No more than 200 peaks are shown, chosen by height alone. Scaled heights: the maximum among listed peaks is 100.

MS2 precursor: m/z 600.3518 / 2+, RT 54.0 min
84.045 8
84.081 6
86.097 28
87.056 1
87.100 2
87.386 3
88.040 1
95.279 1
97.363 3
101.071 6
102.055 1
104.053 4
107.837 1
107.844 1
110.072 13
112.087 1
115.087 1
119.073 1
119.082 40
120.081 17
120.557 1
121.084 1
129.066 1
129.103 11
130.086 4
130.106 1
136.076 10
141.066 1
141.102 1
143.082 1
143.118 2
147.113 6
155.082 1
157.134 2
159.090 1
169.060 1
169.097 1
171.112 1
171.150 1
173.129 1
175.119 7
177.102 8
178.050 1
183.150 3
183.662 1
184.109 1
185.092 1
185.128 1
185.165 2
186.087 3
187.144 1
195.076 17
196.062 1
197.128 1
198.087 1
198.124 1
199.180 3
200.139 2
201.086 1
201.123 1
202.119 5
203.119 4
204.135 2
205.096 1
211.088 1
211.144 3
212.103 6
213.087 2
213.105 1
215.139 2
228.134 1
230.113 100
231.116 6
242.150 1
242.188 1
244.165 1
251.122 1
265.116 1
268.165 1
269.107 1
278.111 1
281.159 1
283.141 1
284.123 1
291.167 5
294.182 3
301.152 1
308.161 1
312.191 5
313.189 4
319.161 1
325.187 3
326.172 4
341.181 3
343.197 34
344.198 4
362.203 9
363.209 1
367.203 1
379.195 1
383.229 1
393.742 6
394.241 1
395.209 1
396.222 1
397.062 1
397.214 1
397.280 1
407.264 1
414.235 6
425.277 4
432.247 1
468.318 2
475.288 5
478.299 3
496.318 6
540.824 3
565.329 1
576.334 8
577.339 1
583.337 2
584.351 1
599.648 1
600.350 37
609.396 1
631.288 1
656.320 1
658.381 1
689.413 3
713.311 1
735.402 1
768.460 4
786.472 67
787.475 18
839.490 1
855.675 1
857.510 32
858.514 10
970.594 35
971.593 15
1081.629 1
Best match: TQLAPLTLASGK, 99%
Elemental formula: C53H94N14O17 | Explained intensity: 71% | Bond coverage: 10 of 11 | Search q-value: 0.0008 | From protein: MSP domain-containing protein (Pden_0028, A1AY01) | Residues: 81-92 | Taxon: Paracoccus denitrificans | Precursor neutral mass: 1198.689 Da
Ions assigned: 147.11 y1 | 204.14 y2 | 291.17 y3 | 362.20 y4 | 475.29 y5 | 576.33 y6 | 689.41 y7 | 786.47 y8 | 393.74 y8²⁺ | 857.51 y9 | 970.59 y10 | 230.11 b2 | 343.20 b3 | 414.24 b4 | 129.10 y1-H2O | 130.09 y1-NH3 | 768.46 y8-H2O | 1081.63 y11-NH3 | 540.82 y11-H2O²⁺ | 212.10 b2-H2O | 213.09 b2-NH3 | 325.19 b3-H2O | 326.17 b3-NH3 | 396.22 b4-H2O | 202.12 a2 | 600.35 p²⁺ | 141.10 internal-AP-CO | 157.13 internal-LA-CO | 169.10 internal-AP | 183.15 internal-PL-CO | 185.13 internal-LA | 187.14 internal-LT-CO | 197.13 internal-LT-H2O | 211.14 internal-PL | 215.14 internal-LT | 242.15 internal-QL | 294.18 internal-PLT-H2O | 312.19 internal-PLT | 313.19 internal-QLA | 383.23 internal-APLT | 425.28 internal-PLTL | 84.05 immonium Q-NH3 | 84.08 immonium K-NH3 | 86.10 immonium L/I | 101.07 immonium Q | 87.10 immonium L/I+i | 130.11 y1-H2O+i | 213.11 b2-H2O+i | 231.12 b2+i | 344.20 b3+i | 363.21 y4+i | 394.24 y8²⁺+i | 577.34 y6+i | 787.48 y8+i | 858.51 y9+i | 971.59 y10+i

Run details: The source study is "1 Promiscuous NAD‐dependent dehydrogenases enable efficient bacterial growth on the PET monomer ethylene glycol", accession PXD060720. The sample derives from Paracoccus denitrificans SD1. Conditions of this sample: material: cells. Peptides were produced with trypsin as the protease. Spectra from Orbitrap Exploris 480, fragmentation method HCD.